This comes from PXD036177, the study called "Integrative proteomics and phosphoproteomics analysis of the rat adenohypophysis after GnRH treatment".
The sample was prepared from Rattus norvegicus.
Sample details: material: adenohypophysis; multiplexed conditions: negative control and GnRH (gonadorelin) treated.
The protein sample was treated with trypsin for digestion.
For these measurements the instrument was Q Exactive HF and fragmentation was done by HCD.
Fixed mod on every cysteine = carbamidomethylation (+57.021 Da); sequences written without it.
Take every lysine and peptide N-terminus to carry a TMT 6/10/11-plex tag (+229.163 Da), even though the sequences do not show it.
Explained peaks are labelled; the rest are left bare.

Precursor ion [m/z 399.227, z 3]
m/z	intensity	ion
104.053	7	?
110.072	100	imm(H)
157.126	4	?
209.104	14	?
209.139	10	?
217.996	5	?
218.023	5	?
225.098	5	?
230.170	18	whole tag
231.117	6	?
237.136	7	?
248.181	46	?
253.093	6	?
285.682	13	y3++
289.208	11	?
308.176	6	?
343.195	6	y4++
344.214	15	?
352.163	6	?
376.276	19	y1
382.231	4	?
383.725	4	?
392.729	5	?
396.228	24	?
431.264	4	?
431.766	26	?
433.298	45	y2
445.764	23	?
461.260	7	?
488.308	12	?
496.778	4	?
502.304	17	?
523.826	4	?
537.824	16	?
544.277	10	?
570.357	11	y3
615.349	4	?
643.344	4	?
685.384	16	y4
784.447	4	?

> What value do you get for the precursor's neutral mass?
From (m/z − 1.00728) × 3 we get 1194.659 Da.

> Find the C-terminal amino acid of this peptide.
Lysine, symbol K.

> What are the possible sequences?
HSGDHGK (prob. 0.95)

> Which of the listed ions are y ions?
y1, y2, y3 and y4.

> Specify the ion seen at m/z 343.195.
The peak at m/z 343.195 is the ion y4++, which here means the last 4 residues (DHGK), charge 2+.